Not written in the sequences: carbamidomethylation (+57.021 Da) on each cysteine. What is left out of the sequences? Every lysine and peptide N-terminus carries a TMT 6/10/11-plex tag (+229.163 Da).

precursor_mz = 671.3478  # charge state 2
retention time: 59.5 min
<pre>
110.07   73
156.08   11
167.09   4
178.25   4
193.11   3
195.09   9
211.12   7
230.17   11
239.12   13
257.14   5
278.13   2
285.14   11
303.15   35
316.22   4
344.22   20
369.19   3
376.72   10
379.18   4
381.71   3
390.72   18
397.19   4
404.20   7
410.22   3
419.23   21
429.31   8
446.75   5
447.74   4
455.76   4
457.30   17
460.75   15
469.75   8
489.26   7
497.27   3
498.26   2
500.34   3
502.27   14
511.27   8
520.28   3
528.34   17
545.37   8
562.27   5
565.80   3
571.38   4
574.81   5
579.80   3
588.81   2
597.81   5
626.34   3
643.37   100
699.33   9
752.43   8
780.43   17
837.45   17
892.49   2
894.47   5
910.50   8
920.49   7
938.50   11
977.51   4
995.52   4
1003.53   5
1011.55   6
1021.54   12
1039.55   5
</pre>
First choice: NLADHGTTHF
Probability correct: 99%
Other contenders: n/a
Modified residues: only the fixed ones
Calculated mass: 1340.6676 Da
Precursor mass error: +10.0 ppm
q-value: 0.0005
Source protein: NAD-dependent epimerase/dehydratase (Dhaf_4463, B8FVR4)
Position in protein: 100-109
Species: Desulfitobacterium hafniense
Precursor neutral mass: 1340.681 Da
Termini: one end was not made by the enzyme
Order not fixed by the main ion series: none
Peak labels: 110.07 (imm H) | 167.09 (int HG-CO) | 195.09 (int HG) | 211.12 (int TH-CO) | 230.17 (tag ion) | 239.12 (int TH) | 285.14 (y2-H2O) | 303.15 (y2) | 316.22 (a1) | 344.22 (b1) | 381.71 (b5-H2O^2) | 390.72 (b5^2) | 397.19 (int HGTT) | 404.20 (y3) | 410.22 (b6-H2O^2) | 419.23 (b6^2) | 429.31 (a2) | 457.30 (b2) | 460.75 (b7-H2O^2) | 469.75 (b7^2) | 500.34 (a3) | 511.27 (b8-H2O^2) | 520.28 (b8^2) | 528.34 (b3) | 562.27 (y5) | 579.80 (b9-H2O^2) | 588.81 (b9^2) | 626.34 (b4-NH3) | 643.37 (b4) | 699.33 (y6) | 752.43 (a5) | 780.43 (b5) | 837.45 (b6) | 910.50 (a7) | 920.49 (b7-H2O) | 938.50 (b7) | 1011.55 (a8) | 1021.54 (b8-H2O) | 1039.55 (b8)

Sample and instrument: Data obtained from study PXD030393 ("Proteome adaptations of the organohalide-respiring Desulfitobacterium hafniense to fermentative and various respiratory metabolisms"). The biological source of the sample is Desulfitobacterium hafniense DCB-2. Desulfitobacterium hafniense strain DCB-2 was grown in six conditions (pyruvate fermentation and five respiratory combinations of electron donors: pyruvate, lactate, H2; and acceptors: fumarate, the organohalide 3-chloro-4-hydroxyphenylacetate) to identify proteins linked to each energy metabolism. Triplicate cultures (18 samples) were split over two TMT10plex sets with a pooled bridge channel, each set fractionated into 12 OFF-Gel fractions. Recorded for this sample: strain: DCB-2; material: cells; extract: OFF-Gel peptide fraction; fraction: 08. The enzyme used for digestion was trypsin. MS instrument: Orbitrap Fusion Lumos | fragmentation: HCD.